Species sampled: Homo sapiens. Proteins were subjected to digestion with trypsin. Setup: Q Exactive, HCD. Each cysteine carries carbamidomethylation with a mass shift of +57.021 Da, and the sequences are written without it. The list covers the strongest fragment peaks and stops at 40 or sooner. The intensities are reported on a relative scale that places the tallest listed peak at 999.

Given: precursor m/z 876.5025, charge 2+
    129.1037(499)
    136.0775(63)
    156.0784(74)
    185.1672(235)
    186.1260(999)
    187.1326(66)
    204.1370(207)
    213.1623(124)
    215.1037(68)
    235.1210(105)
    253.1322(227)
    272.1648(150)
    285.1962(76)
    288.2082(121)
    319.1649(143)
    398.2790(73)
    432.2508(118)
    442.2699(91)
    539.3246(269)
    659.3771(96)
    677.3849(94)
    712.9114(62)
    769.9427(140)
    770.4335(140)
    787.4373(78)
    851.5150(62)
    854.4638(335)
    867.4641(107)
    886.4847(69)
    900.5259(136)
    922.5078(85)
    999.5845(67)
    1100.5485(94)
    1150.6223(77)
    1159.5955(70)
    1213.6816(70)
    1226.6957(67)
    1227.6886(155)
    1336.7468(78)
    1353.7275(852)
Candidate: DVIPVHYYLIPPPTK, probability 65%
Precursor neutral mass: 1750.990 Da
Interpreted peaks: 442.2699 -> y4 | 539.3246 -> y5 | 712.9114 -> y12^2+ | 215.1037 -> b2 | 1213.6816 -> b10 | 129.1037 -> y1-H2O | 136.0775 -> immonium Y